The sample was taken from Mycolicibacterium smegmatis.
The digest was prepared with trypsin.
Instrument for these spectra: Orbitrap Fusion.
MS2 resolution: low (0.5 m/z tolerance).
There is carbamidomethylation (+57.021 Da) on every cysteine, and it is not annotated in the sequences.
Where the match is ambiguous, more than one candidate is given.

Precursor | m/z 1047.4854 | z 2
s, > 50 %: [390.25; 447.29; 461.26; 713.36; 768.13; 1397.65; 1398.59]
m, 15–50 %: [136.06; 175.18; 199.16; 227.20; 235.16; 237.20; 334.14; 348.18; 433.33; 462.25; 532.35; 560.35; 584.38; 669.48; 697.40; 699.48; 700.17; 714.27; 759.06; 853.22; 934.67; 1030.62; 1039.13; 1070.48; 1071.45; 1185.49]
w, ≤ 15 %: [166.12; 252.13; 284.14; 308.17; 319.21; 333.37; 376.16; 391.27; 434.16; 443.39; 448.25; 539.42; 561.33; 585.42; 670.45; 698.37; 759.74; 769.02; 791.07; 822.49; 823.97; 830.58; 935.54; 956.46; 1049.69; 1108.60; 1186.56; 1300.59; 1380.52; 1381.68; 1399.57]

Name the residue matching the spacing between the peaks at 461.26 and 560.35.
The gap comes to 99.09. The residue that fits is valine (V), residue mass 99.07.

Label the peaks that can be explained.
175.18	y1 +R
447.29	y4 +NSA
713.36	y6 +HE
956.46	y9 +GAD
1070.48	y10 +N
1185.49	y11 +D
1300.59	y12 +D
1397.65	y13 +P
699.48	y13²⁺
768.13	y14²⁺ +H
934.67	y17²⁺ +YAV
227.20	b2 +LI
390.25	b3 +Y
461.26	b4 +A
560.35	b5 +V
697.40	b6 +H
1381.68	b13
584.38	y11-H2O²⁺
1380.52	y13-NH3
759.06	y14-H2O²⁺
443.39	b4-H2O
199.16	a2
433.33	a4
532.35	a5
669.48	a6
136.06	Imm-Y
391.27	b3 13C
448.25	y4 13C
462.25	b4 13C
698.37	b6 13C
714.27	y6 13C
1071.45	y10 13C
1186.56	y11 13C
1398.59	y13 13C

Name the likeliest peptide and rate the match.
1. LIYAVHPDDNGADHENSAR | secure

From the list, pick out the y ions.
y1, y4, y6, y9, y10, y11, y12, y13, y14 and y17.

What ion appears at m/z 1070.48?
The annotation at m/z 1070.48 is y10, which stands for the last 10 residues (NGADHENSAR), charge 1+.

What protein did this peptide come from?
Universal stress protein family protein (MSMEG_5245, A0R2V3), residues 37 to 55.

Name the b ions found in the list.
b2, b3, b4, b5, b6 and b13.